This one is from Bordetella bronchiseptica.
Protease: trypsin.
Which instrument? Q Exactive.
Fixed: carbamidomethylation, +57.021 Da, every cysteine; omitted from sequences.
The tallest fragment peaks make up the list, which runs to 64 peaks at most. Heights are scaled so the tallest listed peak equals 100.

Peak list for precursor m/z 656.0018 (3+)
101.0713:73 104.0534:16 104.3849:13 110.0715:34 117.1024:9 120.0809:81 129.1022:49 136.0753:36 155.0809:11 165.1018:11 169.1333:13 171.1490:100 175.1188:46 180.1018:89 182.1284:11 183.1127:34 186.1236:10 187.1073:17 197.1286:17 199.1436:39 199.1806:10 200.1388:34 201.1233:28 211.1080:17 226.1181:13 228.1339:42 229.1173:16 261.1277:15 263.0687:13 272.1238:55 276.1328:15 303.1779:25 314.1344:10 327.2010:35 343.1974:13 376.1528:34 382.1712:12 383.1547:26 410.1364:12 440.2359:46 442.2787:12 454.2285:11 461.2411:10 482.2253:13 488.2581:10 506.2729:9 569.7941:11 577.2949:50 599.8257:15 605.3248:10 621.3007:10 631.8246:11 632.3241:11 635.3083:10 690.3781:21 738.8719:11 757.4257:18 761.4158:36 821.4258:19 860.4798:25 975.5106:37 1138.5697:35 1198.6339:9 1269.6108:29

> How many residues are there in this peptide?
A total of 18 residues.

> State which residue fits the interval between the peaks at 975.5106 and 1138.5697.
Subtraction gives 163.0591, which matches the residue mass of tyrosine (Y) (163.0633).

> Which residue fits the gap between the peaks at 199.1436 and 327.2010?
The difference is 128.0574, which corresponds to glutamine (Q), residue mass 128.0586.

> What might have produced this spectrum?
VVQVGDVMYDVALHHGAR
Probability: 99%

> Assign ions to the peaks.
- 101.0713: imm(Q)
- 104.0534: imm(M)
- 110.0715: imm(H)
- 136.0753: imm(Y)
- 171.1490: a(2)
- 175.1188: y(1)
- 199.1436: b(2)
- 272.1238: int VGD
- 303.1779: y(3)
- 327.2010: b(3)
- 410.1364: int MYD
- 440.2359: y(4)
- 488.2581: y(9) 2+
- 569.7941: y(10) 2+
- 577.2949: y(5)
- 635.3083: y(11) 2+
- 690.3781: y(6)
- 761.4158: y(7)
- 860.4798: y(8)
- 975.5106: y(9)
- 1138.5697: y(10)
- 1269.6108: y(11)